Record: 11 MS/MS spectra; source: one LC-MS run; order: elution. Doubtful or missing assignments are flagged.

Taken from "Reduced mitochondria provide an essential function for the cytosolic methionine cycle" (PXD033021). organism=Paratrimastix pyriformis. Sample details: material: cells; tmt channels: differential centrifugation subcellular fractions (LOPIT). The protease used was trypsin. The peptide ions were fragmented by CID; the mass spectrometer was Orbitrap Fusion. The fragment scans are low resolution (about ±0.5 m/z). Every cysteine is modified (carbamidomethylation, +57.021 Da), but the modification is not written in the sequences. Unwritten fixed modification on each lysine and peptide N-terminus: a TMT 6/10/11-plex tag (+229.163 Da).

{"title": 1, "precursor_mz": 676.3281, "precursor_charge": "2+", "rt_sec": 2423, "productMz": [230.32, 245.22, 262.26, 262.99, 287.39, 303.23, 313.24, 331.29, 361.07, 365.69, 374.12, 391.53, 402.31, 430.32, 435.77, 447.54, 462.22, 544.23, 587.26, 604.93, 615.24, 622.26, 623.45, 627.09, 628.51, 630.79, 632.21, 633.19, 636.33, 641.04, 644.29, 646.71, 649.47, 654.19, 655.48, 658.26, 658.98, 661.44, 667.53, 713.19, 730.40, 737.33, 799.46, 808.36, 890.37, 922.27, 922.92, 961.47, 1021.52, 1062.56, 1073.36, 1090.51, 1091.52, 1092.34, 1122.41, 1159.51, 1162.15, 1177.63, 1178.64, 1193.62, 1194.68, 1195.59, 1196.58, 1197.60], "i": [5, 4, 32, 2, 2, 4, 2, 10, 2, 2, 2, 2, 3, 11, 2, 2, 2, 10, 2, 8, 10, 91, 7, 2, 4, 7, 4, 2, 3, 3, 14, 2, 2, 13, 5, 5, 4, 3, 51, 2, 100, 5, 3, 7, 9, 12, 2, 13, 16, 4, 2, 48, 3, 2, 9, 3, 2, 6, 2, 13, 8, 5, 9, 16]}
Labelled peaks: 730.40: b5; 622.26: y5; 667.53: prec-18^2; 1090.51: b8; 262.26: y2; 1021.52: y9; 961.47: b7; 922.27: y8; 430.32: b2; 331.29: b1; 615.24: b4; 544.23: b3; 890.37: b6; 623.45: y5 iso1; 808.36: y7; 1177.63: b9; 737.33: y6; 303.23: a1; 245.22: y2-17; 1062.56: a8; 1091.52: b8 iso1; 402.31: a2; 1159.51: b9-18; 462.22: y4; 1178.64: b9 iso1
Candidate: TVNADCAESR (prob. 99%)
Matched intensity: 72% | Neutral mass: 1350.642 Da

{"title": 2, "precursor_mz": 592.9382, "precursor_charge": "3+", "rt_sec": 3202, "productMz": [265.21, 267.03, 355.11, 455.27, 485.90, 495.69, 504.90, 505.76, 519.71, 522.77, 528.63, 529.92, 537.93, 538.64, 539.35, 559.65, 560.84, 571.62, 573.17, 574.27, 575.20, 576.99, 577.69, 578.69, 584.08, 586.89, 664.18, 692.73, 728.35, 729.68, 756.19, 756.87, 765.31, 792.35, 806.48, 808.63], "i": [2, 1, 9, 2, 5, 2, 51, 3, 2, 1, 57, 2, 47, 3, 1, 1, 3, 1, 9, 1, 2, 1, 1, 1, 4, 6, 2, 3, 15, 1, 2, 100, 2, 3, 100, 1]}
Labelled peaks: 806.48: b12^2; 756.87: b11^2; 504.90: b11^3; 537.93: b12^3; 728.35: b10^2; 692.73: b9^2; 519.71: b6^2; 664.18: b8^2; 455.27: b5^2
Candidate: RECPHEECGAGVF (prob. 99%)
Matched intensity: 72% | Neutral mass: 1775.793 Da

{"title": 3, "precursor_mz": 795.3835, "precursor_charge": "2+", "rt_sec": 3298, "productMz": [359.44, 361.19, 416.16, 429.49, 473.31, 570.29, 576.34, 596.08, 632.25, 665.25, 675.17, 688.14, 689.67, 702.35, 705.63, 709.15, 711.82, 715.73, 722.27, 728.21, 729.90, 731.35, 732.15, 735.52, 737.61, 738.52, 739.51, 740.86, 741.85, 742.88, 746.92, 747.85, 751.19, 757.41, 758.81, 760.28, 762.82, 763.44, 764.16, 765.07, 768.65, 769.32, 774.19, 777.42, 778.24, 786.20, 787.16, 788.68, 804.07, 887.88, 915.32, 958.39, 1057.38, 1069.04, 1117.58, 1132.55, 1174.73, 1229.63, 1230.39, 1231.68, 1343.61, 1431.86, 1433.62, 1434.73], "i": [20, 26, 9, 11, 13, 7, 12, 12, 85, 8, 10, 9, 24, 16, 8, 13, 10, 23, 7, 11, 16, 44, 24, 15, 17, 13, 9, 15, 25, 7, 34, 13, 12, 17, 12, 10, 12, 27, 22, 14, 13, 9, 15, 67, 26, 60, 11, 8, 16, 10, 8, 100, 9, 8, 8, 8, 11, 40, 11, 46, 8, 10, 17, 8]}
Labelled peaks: 958.39: b8; 632.25: y6; 1231.68: y13; 1229.63: b11; 746.92: y7; 361.19: y3; 747.85: y7 iso1; 473.31: b3; 1174.73: y12; 1057.38: b9; 416.16: b2; 769.32: b6-17; 1117.58: y11; 915.32: y9-18; 570.29: b4
Candidate: Q[Deamidated]GGPSEGDVGDVSR (prob. 99%)
Matched intensity: 34% | Neutral mass: 1588.752 Da

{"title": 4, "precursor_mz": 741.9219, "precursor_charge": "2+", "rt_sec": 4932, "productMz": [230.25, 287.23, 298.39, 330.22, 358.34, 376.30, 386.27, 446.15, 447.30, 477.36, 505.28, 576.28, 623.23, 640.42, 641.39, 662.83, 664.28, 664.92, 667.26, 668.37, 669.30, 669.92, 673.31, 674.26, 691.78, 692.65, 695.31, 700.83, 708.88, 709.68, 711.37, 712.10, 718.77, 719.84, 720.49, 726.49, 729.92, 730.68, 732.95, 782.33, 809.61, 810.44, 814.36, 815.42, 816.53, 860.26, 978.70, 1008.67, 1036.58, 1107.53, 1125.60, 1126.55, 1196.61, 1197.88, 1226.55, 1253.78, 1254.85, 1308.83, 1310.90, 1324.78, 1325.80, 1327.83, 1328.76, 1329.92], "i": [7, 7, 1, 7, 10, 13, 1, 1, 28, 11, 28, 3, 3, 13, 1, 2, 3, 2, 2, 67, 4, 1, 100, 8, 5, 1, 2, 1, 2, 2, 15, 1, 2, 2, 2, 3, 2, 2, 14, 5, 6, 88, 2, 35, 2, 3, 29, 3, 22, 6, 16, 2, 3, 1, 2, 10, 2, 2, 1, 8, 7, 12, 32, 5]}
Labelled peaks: 673.31: y4; 810.44: b6; 668.37: b4; 815.42: y6; 978.70: y7; 447.30: y2; 505.28: b3; 1036.58: b8; 1125.60: y8; 711.37: a5; 732.95: prec-18^2; 640.42: a4; 376.30: y1; 477.36: a3; 358.34: b2 or y1-18; 674.26: y4 iso1; 330.22: a2; 287.23: b1; 1107.53: b9; 669.30: b4 iso1; 1196.61: y9; 726.49: y5-18; 576.28: y3; 816.53: y6 iso1; 1126.55: y8 iso1
Candidate: GAFYAAPEAK (prob. 99%)
Matched intensity: 78% | Neutral mass: 1481.829 Da

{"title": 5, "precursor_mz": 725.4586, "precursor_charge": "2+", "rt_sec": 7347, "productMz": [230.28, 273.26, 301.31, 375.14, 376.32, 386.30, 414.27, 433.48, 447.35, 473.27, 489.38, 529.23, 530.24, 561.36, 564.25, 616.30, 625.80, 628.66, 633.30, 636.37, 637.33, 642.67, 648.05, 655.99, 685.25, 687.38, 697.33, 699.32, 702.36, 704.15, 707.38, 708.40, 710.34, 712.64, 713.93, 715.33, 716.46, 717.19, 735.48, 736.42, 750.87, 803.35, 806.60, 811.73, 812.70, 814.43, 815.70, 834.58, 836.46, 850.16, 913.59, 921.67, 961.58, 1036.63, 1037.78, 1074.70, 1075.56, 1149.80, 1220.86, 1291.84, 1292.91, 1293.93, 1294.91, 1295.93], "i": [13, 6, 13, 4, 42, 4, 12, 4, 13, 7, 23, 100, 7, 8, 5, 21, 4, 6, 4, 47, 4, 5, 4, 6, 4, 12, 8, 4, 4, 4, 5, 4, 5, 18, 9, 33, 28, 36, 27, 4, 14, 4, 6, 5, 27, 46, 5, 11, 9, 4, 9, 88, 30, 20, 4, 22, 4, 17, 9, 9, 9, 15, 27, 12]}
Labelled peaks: 529.23: b3; 921.67: y6; 636.37: y3; 814.43: b6; 376.32: y1; 715.33: b5; 961.58: b7; 735.48: y4; 489.38: y2; 1074.70: b8; 616.30: b4; 1036.63: y7; 1149.80: y8; 301.31: b1; 414.27: b2; 687.38: a5; 834.58: y5; 697.33: b5-18; 530.24: b3 iso1; 273.26: a1; 386.30: a2; 1075.56: b8 iso1; 736.42: y4 iso1; 1037.78: y7 iso1; 637.33: y3 iso1
Candidate: ALDSVVFIK (prob. 99%)
Matched intensity: 62% | Neutral mass: 1448.903 Da

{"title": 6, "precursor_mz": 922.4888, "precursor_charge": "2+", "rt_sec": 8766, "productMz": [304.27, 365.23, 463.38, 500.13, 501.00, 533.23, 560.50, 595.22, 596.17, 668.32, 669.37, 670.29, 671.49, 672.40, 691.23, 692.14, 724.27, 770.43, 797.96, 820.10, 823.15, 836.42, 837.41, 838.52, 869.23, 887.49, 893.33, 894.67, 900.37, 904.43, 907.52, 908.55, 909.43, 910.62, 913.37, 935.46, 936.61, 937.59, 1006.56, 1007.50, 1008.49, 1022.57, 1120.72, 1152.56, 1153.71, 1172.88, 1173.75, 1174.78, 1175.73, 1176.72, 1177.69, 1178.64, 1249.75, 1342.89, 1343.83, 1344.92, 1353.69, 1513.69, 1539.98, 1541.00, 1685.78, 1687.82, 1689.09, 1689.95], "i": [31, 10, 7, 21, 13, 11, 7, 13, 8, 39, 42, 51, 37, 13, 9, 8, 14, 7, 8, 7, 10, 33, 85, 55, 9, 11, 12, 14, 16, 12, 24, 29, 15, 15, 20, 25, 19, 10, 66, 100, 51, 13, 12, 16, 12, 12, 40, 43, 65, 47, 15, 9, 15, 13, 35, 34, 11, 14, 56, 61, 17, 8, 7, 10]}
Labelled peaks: 837.41: y7; 1006.56: b7; 838.52: y7 iso1; 1152.56: y10; 724.27: y6; 595.22: y5; 1153.71: y10 iso1; 893.33: b6; 691.23: b4; 463.38: a2
Candidate: TCTVMALLEYSGIR isolated at M+1 (prob. 55%)
Neutral mass: 1842.963 Da (M+1 peak)

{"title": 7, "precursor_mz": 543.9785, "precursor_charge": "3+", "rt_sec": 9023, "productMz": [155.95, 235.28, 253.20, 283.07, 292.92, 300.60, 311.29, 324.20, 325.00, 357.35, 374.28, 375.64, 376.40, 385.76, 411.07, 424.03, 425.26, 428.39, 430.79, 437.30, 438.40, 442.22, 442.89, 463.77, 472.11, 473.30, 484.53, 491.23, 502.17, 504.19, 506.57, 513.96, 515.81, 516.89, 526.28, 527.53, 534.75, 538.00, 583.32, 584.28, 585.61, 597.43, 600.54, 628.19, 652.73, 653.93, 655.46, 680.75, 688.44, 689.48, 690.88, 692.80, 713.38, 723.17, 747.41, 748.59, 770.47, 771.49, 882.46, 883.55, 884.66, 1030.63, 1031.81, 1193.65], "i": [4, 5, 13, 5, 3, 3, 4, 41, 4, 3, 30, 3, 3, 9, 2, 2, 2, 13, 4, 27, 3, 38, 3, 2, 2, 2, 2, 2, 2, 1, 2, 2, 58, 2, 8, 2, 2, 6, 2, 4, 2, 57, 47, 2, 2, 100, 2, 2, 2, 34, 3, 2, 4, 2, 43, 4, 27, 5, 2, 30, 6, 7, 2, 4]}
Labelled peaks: 653.93: b9^2; 515.81: b7^2; 597.43: b8^2; 747.41: y6; 324.20: y3; 442.22: b6^2; 689.48: b10^2; 883.55: b6; 374.28: y6^2; 437.30: y4; 770.47: b5; 253.20: y2; 428.39: a2; 385.76: b5^2; 1030.63: b7; 884.66: b6 iso1; 771.49: b5 iso1; 430.79: y7^2; 748.59: y6 iso1; 1193.65: b8; 584.28: b3; 713.38: b4; 300.60: y5^2; 1031.81: b7 iso1
Candidate: LLQEGIFYLAPH (prob. 99%)
Matched intensity: 79% | Neutral mass: 1628.914 Da

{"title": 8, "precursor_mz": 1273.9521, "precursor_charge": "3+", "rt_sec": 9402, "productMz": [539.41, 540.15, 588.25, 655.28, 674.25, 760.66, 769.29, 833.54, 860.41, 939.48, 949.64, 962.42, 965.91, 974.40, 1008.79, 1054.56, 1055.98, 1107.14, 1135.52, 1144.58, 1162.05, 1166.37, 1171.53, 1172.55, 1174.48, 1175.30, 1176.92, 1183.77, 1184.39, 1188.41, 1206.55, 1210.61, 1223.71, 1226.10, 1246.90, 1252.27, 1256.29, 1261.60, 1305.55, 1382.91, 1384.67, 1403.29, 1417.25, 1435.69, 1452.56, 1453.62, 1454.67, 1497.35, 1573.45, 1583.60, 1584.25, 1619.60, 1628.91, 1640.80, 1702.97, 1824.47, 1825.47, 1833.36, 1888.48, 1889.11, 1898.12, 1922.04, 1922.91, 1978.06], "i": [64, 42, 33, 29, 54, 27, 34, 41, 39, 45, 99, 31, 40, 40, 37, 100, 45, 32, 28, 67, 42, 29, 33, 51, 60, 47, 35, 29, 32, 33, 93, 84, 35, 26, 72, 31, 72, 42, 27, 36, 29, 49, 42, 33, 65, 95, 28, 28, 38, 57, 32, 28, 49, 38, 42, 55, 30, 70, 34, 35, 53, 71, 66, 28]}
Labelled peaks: 1054.56: b6; 1452.56: b20^2; 539.41: y2; 1583.60: b22^2; 939.48: b5; 1162.05: y15^2; 965.91: y12^2; 1640.80: b23^2; 769.29: y4; 1252.27: b16^2; 1135.52: y24^3; 1497.35: y21^2; 1226.10: y16^2
Candidate: WCSYLDQVSEEFDQKEEATVFDDYK isolated at M+1 (prob. 90%)
Matched intensity: 20% | Neutral mass: 3818.834 Da (M+1 peak)

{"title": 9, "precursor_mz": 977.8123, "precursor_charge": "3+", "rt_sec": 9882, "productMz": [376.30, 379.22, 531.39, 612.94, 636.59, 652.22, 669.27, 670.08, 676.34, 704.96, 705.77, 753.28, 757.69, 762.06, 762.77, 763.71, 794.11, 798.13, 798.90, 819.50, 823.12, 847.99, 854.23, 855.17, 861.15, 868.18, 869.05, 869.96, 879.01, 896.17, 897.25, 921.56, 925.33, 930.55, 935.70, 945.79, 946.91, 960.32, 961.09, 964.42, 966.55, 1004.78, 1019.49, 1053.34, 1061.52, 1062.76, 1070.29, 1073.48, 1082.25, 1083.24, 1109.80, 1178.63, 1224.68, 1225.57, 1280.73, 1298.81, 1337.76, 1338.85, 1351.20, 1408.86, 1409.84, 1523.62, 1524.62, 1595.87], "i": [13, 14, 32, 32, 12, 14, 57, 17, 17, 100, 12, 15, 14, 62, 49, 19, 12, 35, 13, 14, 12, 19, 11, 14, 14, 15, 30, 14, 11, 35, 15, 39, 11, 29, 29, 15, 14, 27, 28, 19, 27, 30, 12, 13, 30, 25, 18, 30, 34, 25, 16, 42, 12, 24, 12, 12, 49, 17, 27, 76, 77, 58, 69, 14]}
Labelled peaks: 704.96: b11^2; 1409.84: b11 iso1; 1408.86: b11; 762.06: y12^2; 1523.62: y12; 1337.76: b10; 798.13: y13^2; 896.17: y7; 1082.25: y8; 531.39: b8^2; 612.94: b9^2; 1061.52: b8; 935.70: y15^2; 1083.24: y8 iso1; 964.42: y16^2; 1338.85: b10 iso1; 676.34: b4; 897.25: y7 iso1; 753.28: b12^2 or y12-18^2; 861.15: b14^2; 652.22: y5; 379.22: y3; 1224.68: b9; 925.33: b15^2; 854.23: y14^2
Candidate: AFLDSQLGYLAPQSEWN[Deamidated]ECLFGR (prob. 95%)
Matched intensity: 49% | Neutral mass: 2930.415 Da

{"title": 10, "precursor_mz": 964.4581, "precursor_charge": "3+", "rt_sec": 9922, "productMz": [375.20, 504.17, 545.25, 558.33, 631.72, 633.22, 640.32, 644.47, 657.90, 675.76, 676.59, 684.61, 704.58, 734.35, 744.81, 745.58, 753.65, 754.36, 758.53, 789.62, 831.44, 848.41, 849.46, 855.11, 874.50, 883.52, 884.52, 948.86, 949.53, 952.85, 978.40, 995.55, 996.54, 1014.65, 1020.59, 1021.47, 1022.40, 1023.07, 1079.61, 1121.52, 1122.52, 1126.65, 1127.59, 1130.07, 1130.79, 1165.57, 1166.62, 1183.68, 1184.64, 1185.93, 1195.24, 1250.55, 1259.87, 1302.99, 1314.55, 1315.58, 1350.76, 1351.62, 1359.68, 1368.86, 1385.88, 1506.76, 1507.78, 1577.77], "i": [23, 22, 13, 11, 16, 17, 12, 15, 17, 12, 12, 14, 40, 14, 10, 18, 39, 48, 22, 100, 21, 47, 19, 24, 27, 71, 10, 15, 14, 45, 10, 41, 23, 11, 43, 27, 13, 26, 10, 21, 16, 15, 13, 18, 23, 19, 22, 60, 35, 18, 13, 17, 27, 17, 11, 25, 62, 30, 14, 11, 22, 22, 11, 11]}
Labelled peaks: 789.62: b13^2; 883.52: b15^2; 1350.76: b10; 1183.68: y10; 754.36: b12^2; 848.41: y7; 1020.59: b6; 995.55: y8; 704.58: b11^2; 1184.64: y10 iso1; 1351.62: b10 iso1; 874.50: b15-18^2; 1021.47: b6 iso1; 855.11: b14^2; 375.20: y3; 996.54: y8 iso1; 758.53: b4; 1166.62: y10-17; 1506.76: b12; 504.17: y4; 1385.88: y12; 831.44: y7-17; 1121.52: b7; 849.46: y7 iso1; 1130.07: b19^2; 633.22: y5; 1302.99: b22^2; 657.90: y11^2; 1122.52: b7 iso1; 1126.65: y9; 644.47: b3; 734.35: y6; 545.25: b2; 1127.59: y9 iso1; 1507.78: b12 iso1; 1577.77: b13; 1314.55: y11; 1079.61: b18^2
Candidate: WEVNN[Deamidated]FTTGAGVAMGMFNTEESIR (prob. 75%); WEVN[Deamidated]NFTTGAGVAMGMFNTEESIR (prob. 20%)
The peaks do not settle the modification site.
Neutral mass: 2890.352 Da

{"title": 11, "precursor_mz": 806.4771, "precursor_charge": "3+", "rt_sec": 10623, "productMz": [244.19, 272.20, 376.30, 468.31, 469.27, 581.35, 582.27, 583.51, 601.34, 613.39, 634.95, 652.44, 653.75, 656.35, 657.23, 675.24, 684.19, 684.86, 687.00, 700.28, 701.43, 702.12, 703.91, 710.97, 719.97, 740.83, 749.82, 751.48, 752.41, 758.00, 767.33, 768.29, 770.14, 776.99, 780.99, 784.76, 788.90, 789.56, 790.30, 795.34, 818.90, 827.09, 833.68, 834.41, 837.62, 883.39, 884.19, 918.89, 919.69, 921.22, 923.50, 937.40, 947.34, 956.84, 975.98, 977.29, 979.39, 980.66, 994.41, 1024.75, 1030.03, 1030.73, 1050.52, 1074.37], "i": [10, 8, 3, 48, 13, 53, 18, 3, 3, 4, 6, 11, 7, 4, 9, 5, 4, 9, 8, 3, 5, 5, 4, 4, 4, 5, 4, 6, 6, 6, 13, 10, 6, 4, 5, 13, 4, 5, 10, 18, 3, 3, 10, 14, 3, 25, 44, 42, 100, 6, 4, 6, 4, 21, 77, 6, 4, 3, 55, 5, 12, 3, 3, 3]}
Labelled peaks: 975.98: b18^2; 581.35: y5; 468.31: y4; 918.89: b17^2; 883.39: b16^2; 582.27: y5 iso1; 834.41: b15^2; 767.33: b6; 469.27: y4 iso1; 784.76: b14^2; 652.44: y6; 684.86: b12^2; 272.20: y2; 751.48: y7; 634.95: b11^2; 719.97: b13^2; 710.97: b13-18^2; 703.91: y14^2; 376.30: y7^2
Candidate: AINPAAPFSGIVAEVVALPVPR (prob. 90%)
Matched intensity: 45% | Neutral mass: 2416.409 Da